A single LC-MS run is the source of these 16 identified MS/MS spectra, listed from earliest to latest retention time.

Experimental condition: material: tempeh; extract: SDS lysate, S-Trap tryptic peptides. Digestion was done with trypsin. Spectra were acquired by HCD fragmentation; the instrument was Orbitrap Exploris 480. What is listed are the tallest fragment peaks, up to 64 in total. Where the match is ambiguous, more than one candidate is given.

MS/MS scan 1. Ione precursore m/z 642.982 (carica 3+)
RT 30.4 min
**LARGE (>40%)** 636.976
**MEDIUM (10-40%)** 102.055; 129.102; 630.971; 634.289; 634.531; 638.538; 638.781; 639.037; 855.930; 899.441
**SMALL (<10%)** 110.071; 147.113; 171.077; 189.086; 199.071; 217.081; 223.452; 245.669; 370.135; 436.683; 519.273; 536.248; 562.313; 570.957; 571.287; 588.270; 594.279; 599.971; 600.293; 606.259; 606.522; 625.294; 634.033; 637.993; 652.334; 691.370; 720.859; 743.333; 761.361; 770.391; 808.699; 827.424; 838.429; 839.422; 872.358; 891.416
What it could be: {"ESGGGVHHEAKFETKGEK": "confident, 99%"}
Peak annotations: precursor-H2O+++ (636.98) | y16++ (855.93) | y1-H2O+ (129.10) | a1+ (102.06) | y17++ (899.44) | y7+ (838.43) | b11-H2O++ (536.25) | y11++ (652.33) | y1+ (147.11) | y12++ (720.86) | y15++ (827.42) | Imm-H (110.07) | b2+ (217.08) | a2+ (189.09) | b9-H2O+ (872.36) | y6+ (691.37) | y16+++ (570.96) | b7-H2O+ (606.26) | b5-H2O+ (370.14) | y5+ (562.31) | b9-H2O++ (436.68) | b2-H2O+ (199.07) | y13++ (770.39) | b8-H2O+ (743.33)

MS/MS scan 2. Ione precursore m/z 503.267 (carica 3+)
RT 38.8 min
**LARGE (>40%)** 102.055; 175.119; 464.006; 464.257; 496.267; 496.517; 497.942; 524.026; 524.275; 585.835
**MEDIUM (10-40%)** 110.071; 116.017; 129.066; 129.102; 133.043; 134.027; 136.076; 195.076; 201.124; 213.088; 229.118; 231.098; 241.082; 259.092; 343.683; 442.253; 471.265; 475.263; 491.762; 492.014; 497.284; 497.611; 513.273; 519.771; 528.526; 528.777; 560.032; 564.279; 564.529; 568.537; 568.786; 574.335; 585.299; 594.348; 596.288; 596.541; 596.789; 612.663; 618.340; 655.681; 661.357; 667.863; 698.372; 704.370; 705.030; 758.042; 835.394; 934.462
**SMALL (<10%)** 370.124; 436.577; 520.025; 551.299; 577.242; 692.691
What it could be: {"AREEVYSVVGKDR": "probable, 90%"}
Peak annotations: Imm-E (102.06) | y1+ (175.12) | y5+ (574.34) | y4+ (475.26) | Imm-Y (136.08) | b5+ (585.30) | b7+ (835.39) | b8+ (934.46)

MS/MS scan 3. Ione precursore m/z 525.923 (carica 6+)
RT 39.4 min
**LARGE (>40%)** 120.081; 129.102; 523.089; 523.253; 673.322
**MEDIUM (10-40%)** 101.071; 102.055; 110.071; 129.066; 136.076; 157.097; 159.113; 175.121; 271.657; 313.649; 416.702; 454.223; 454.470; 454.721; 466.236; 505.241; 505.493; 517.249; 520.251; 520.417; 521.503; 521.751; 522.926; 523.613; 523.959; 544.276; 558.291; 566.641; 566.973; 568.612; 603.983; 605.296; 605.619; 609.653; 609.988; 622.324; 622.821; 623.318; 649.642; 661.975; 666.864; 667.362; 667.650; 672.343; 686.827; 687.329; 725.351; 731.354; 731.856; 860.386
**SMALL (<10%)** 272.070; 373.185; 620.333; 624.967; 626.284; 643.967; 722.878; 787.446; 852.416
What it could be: {"EKDRDFSVGVADQHQQEEHQLDQQKR": "probable, 90%"}
Peak annotations: y16+++ (673.32) | precursor-NH3^6 (523.09) | Imm-F (120.08) | precursor-NH3^6 M+1 (523.25) | y12+++ (522.93) | y18+++ (725.35) | y15+++ (649.64) | Imm-H (110.07) | a1+ (102.06) | y13+++ (568.61) | Imm-Q (101.07) | b5-H2O++ (313.65) | y1+ (175.12) | y4-NH3++ (271.66) | b7-H2O+ (860.39) | y13++ (852.42) | b5-H2O+ (626.28) | y6+ (787.45)

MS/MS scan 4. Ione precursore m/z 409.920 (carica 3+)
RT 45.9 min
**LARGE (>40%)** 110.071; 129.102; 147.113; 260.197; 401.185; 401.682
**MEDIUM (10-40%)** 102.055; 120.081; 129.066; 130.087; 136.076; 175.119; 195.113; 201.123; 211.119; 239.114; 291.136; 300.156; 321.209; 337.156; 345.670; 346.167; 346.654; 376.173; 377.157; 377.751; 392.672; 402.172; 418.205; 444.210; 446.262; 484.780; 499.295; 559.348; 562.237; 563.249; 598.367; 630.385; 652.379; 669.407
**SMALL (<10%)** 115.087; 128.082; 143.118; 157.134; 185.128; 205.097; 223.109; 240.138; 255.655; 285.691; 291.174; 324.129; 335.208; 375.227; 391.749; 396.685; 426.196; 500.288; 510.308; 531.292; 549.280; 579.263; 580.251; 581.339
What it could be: {"KRLEAALADLK": "confident, 99%"}
Peak annotations: y1-H2O+ (129.10) | y2+ (260.20) | y1+ (147.11) | y4+ (446.26) | b6+ (669.41) | Imm-E (102.06) | y5+ (559.35) | b6-NH3+ (652.38) | y1-NH3+ (130.09) | b9++ (484.78) | internal LAD (300.16) | b5+ (598.37) | y6+ (630.39) | b6++ (335.21) | b4-NH3+ (510.31) | b5-NH3+ (581.34) | y3+ (375.23) | b5-NH3++ (291.17) | b7++ (391.75) | b4-NH3++ (255.66)

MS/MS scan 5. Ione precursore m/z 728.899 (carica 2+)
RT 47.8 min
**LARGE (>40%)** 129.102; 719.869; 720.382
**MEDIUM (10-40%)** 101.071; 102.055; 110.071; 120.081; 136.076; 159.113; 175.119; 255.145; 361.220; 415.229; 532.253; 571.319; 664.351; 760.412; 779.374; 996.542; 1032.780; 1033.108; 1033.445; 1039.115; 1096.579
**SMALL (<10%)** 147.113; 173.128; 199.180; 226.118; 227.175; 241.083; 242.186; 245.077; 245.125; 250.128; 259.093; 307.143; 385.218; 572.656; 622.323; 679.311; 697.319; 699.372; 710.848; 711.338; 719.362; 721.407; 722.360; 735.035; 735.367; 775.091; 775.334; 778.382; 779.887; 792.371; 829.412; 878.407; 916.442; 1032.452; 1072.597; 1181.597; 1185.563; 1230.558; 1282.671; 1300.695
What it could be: {"RVEQQLINDVSR": "probable, 90%"}
Peak annotations: precursor-NH3++ (720.38) | b9+ (1096.58) | Imm-E (102.06) | y3+ (361.22) | y1+ (175.12) | Imm-Q (101.07) | y11+ (1300.70) | b11+ (1282.67) | b3+ (385.22) | y2-NH3+ (245.13)

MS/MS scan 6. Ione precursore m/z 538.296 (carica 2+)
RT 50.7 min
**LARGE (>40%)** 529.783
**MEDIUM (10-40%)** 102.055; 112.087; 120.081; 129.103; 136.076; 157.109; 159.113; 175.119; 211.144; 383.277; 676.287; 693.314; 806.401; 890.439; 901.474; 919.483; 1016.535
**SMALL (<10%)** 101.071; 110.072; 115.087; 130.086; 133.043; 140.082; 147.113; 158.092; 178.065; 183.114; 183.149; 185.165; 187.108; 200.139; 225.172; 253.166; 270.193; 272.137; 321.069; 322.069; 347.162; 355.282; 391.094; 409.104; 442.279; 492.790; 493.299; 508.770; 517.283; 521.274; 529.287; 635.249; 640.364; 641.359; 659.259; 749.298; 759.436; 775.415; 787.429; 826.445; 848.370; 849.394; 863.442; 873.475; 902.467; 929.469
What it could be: {"RLIPC[+57.0215]FNR": "confident, 99%"}
Peak annotations: precursor-NH3++ (529.78) | y1+ (175.12) | y5+ (693.31) | y7+ (919.48) | Imm-F (120.08) | b3+ (383.28) | b7+ (901.47) | y1-H2O+ (157.11) | y5-NH3+ (676.29) | y6+ (806.40) | Imm-R-NH3 (112.09) | internal IP (211.14) | precursor-H2O++ (529.29) | b5+ (640.36) | a3+ (355.28) | b6+ (787.43) | Imm-C(cam) (133.04) | y1-NH3+ (158.09) | b2-NH3+ (253.17) | internal IP-CO (183.15) | y2-NH3+ (272.14) | a6+ (759.44) | a7+ (873.48) | b2+ (270.19) | y5++ (347.16)

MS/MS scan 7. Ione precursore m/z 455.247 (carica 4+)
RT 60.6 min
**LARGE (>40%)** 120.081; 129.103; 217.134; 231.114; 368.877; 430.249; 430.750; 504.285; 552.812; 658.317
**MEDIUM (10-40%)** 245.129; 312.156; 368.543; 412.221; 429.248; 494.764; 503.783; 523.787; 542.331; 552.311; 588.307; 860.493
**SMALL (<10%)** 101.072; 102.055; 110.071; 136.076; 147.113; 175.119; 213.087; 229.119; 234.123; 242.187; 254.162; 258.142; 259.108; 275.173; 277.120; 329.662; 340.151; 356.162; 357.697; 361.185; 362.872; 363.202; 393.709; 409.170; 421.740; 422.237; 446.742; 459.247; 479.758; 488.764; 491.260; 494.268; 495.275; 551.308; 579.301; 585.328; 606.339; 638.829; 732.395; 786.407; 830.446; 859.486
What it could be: {"KSVNITEFLKPAEGER": "probable, 90%"}
Peak annotations: Imm-F (120.08) | y6+ (658.32) | y10++ (588.31) | b5+ (542.33) | y9++ (523.79) | b4-NH3+ (412.22) | b4+ (429.25) | y7++ (393.71) | Imm-E (102.06) | y10-H2O++ (579.30) | y11++ (638.83) | y7+ (786.41) | y1+ (175.12) | y6++ (329.66) | y3+ (361.19)

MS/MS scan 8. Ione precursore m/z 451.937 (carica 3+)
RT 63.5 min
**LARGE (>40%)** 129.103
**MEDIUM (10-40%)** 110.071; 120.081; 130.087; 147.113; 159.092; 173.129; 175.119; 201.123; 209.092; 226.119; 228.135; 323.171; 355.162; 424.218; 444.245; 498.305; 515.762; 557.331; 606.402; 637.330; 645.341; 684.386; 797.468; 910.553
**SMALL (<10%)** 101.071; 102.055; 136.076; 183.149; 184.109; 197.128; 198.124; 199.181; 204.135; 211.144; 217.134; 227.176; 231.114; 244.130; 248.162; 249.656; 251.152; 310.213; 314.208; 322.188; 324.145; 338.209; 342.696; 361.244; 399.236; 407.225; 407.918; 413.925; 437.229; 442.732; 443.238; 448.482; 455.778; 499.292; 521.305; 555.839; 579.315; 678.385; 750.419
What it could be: {"DKSIILWHLTK": "confident, 99%"}
Peak annotations: y1-H2O+ (129.10) | b2-H2O+ (226.12) | Imm-W (159.09) | y5+ (684.39) | y6+ (797.47) | Imm-H (110.07) | y1+ (147.11) | y4+ (498.31) | y7+ (910.55) | b4+ (444.25) | y1-NH3+ (130.09) | b5+ (557.33) | b2+ (244.13) | y2+ (248.16) | internal SII (314.21) | y7++ (455.78) | internal LWH (437.23) | y4++ (249.66) | y3+ (361.24) | y9++ (555.84) | y5++ (342.70) | y6++ (399.24)

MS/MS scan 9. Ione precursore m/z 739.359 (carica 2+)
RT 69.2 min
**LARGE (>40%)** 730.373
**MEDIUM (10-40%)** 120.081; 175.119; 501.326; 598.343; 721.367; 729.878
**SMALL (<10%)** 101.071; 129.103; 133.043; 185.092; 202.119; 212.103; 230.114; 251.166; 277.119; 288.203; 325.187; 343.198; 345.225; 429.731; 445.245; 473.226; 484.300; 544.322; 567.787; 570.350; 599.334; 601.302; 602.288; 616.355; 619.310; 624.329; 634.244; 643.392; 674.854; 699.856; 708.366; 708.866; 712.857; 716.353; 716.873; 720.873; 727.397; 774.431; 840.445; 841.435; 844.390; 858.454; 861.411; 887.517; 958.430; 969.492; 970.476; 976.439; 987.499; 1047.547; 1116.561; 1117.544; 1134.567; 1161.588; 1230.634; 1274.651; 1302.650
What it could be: {"GVC[+57.0215]NC[+57.0215]LMVAAGAVR": "probable, 90%"}
Peak annotations: y1+ (175.12) | y8+ (774.43) | a2+ (129.10) | y6+ (544.32) | y9+ (887.52) | y7+ (643.39) | Imm-C(cam) (133.04) | y11+ (1161.59) | y10+ (1047.55) | y3+ (345.23)

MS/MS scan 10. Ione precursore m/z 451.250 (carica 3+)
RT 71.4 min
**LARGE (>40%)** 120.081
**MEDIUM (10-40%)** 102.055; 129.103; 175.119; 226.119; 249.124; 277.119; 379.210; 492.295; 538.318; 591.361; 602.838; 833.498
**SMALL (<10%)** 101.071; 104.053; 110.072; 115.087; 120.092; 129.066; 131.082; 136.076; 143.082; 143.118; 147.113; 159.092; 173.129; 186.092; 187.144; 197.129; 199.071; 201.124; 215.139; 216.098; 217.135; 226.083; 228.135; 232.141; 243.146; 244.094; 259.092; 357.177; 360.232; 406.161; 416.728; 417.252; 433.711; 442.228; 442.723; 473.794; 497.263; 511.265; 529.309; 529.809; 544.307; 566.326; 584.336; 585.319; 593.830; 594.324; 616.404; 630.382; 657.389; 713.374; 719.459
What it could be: {"FEEINKVLFGR": "confident, 99%"}
Peak annotations: Imm-F (120.08) | y4+ (492.30) | a2+ (249.12) | y3+ (379.21) | y5+ (591.36) | Imm-E (102.06) | b2+ (277.12) | y1+ (175.12) | y10++ (602.84) | y9++ (538.32) | y7+ (833.50) | internal NK (243.15) | y9-NH3++ (529.81) | y9-H2O++ (529.31) | y6+ (719.46) | y10-H2O++ (593.83) | y7++ (417.25) | y10-NH3++ (594.32) | y8++ (473.79) | y2+ (232.14) | b3+ (406.16) | internal EE (259.09) | internal IN (228.14) | y6++ (360.23) | internal EIN (357.18)

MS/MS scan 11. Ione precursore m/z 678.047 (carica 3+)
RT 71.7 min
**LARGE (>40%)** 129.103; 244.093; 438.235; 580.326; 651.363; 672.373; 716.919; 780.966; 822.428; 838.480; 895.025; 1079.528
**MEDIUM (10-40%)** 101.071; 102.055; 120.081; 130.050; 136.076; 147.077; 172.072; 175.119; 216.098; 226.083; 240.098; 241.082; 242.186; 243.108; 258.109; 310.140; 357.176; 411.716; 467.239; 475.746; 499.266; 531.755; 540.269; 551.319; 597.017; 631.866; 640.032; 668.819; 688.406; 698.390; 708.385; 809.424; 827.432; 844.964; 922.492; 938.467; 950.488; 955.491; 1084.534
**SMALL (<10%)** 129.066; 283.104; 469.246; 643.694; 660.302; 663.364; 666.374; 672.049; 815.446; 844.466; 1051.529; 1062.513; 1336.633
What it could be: {"NELDKGIGTIISSPYRIR": "probable, 90%"}
Peak annotations: y13++ (716.92) | y15++ (838.48) | b2+ (244.09) | y16++ (895.03) | y14++ (780.97) | precursor-NH3+++ (672.37) | Imm-E (102.06) | b8+ (827.43) | Imm-Y (136.08) | a2+ (216.10) | y16+++ (597.02) | y11++ (631.87) | b2-H2O+ (226.08) | y1+ (175.12) | y17+++ (640.03) | b8-H2O+ (809.42) | b3+ (357.18) | y12++ (688.41) | precursor-H2O+++ (672.05)

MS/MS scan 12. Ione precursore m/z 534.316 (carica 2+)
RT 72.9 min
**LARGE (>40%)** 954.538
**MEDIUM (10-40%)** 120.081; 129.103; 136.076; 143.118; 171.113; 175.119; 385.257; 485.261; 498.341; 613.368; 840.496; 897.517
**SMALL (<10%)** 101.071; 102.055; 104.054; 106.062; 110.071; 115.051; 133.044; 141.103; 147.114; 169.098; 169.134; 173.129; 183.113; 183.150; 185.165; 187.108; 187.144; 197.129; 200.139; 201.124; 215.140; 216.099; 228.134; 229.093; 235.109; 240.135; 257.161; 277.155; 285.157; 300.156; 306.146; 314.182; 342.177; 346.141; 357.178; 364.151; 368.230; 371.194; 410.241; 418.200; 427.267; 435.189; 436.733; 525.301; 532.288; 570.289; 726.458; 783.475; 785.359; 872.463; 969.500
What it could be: {"IGGGGLDLPLR": "confident, 99%"}
Peak annotations: y10+ (954.54) | y9+ (897.52) | y5+ (613.37) | b2+ (171.11) | y4+ (498.34) | y3+ (385.26) | a2+ (143.12) | y8+ (840.50) | y1+ (175.12) | y7+ (783.48) | a5+ (314.18) | y6+ (726.46) | b3+ (228.13) | b5+ (342.18) | a4+ (257.16) | internal GGGG (229.09) | b7+ (570.29) | b4+ (285.16) | internal GG (115.05) | y3-NH3+ (368.23) | a3+ (200.14)

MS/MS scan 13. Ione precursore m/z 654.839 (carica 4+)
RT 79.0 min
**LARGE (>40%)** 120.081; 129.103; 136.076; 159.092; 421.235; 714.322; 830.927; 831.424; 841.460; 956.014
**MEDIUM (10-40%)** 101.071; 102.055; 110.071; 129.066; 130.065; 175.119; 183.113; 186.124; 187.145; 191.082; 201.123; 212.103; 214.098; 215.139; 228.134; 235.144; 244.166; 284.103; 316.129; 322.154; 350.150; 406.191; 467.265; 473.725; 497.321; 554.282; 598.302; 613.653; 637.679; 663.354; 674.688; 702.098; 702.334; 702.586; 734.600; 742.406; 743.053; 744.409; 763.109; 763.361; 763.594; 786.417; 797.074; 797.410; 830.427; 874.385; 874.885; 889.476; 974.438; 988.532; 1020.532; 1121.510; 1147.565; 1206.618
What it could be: {"GAVYWEPNKPLTIEEFNMPRPK": "probable, 90%"}
Peak annotations: Imm-F (120.08) | y14-H2O++ (841.46) | Imm-Y (136.08) | Imm-W (159.09) | y16++ (956.01) | y1-H2O+ (129.10) | b3+ (228.13) | y19+++ M+1 (797.41) | a2+ (101.07) | Imm-E (102.06) | y4+ (497.32) | y2+ (244.17) | y6+ (742.41) | y16+++ (637.68) | y19+++ (797.07) | b2+ (129.07) | y13++ (786.42) | y7+ (889.48) | y17++ (1020.53) | y9+ (1147.57)

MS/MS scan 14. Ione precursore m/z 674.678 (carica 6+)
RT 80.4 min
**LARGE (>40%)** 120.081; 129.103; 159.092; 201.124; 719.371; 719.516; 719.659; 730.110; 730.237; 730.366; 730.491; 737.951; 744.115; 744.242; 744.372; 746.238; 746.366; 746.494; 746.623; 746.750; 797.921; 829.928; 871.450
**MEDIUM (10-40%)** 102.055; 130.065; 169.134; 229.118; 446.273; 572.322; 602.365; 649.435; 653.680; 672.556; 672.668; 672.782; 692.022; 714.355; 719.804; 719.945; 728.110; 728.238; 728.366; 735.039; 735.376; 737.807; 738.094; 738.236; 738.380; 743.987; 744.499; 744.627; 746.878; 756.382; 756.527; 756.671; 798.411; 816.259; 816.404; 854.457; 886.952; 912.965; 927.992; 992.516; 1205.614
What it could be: {"LNALKPDNRIESEGGFIETWNPNNKPFQC[+57.0215]AGVALSR": "probable, 90%"}
Peak annotations: y19+++ (730.37) | b16++ (871.45) | Imm-W (159.09) | y15++ (829.93) | Imm-F (120.08) | b15++ (797.92) | Imm-E (102.06) | y6+ (602.37) | b17++ (927.99) | y11+ (1205.61) | y4+ (446.27) | b18++ (992.52) | y8-NH3+ (816.40) | y16++ (886.95)

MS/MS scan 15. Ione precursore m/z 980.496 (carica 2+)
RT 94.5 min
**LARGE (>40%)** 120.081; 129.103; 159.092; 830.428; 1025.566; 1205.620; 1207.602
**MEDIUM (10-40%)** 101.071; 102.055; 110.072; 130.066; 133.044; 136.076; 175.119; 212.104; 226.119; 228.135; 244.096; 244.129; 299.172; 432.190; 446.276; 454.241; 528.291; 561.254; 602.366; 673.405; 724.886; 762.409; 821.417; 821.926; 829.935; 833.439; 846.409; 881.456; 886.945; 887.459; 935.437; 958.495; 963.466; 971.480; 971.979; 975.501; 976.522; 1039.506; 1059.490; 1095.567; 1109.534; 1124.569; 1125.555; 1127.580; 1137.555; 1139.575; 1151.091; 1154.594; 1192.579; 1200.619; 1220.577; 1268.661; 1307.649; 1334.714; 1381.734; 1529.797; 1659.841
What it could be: {"SSWAFLNEPPVIEAASNK": "probable, 90%"}
Peak annotations: y1-H2O+ (129.10) | y10+ (1025.57) | Imm-W (159.09) | Imm-F (120.08) | y12+ (1268.66) | precursor-NH3++ (971.98) | y2-NH3+ (244.13) | y13+ (1381.73) | b4+ (432.19) | Imm-E (102.06) | y11+ (1154.59) | b8+ (935.44) | b5-H2O+ (561.25) | precursor-H2O++ (971.48)

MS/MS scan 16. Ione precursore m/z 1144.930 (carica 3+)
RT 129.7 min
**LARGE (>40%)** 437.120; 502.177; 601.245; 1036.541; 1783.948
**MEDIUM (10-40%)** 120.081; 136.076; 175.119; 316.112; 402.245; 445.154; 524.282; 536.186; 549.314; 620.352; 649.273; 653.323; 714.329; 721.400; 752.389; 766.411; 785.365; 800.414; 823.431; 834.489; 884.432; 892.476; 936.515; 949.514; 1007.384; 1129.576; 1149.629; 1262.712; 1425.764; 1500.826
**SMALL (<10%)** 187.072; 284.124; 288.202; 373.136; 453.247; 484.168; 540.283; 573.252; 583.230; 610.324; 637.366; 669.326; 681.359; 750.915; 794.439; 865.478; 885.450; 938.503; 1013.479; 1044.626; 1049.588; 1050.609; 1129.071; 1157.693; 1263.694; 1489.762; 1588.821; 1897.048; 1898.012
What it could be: {"[+42.0106]-SGEEGVIAVEPAAAAAAIPGEPMDIMTALQLVLR": "probable, 90%"}
Peak annotations: y16+ (1783.95) | b5+ (502.18) | b6+ (601.25) | y16++ (892.48) | b7+ (714.33) | b8+ (785.37) | y13+ (1500.83) | b3+ (316.11) | b9+ (884.43) | b4+ (445.15) | y1+ (175.12) | b2+ (187.07) | a6+ (573.25) | b5-H2O+ (484.17) | internal PGE (284.12) | internal PAAAAA (453.25) | y10+ (1157.69) | y9+ (1044.63) | y17+ (1897.05) | internal GEEG (373.14) | b6-H2O+ (583.23) | y13++ (750.92) | y2+ (288.20) | b10+ (1013.48)